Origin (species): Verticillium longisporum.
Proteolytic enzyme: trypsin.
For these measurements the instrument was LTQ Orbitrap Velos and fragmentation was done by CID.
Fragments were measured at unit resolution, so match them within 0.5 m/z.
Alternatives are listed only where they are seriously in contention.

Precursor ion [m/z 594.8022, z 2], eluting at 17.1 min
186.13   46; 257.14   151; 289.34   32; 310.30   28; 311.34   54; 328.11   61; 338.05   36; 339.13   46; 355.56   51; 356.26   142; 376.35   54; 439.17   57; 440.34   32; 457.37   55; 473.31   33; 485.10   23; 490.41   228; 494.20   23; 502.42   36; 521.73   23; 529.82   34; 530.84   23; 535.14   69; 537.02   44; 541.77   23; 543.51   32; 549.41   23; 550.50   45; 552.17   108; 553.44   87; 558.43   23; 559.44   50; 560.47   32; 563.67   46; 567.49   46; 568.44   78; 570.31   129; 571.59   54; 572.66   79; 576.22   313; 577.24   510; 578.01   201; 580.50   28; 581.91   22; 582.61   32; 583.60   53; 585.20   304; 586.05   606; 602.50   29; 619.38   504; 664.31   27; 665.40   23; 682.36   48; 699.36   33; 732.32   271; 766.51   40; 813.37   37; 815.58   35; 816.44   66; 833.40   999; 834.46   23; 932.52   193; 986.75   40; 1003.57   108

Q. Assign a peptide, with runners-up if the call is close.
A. ANAVTIENSNR
ID confidence: 99%

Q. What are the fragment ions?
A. 289.34 = y2, 376.35 = y3, 490.41 = y4, 619.38 = y5, 732.32 = y6, 833.40 = y7, 932.52 = y8, 1003.57 = y9, 186.13 = b2, 257.14 = b3, 356.26 = b4, 457.37 = b5, 570.31 = b6, 699.36 = b7, 813.37 = b8, 473.31 = y4-NH3, 816.44 = y7-NH3, 339.13 = b4-NH3, 552.17 = b6-H2O, 553.44 = b6-NH3, 682.36 = b7-NH3, 586.05 = p-H2O++, 834.46 = y7 13C

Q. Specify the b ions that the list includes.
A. b2, b3, b4, b5, b6, b7 and b8.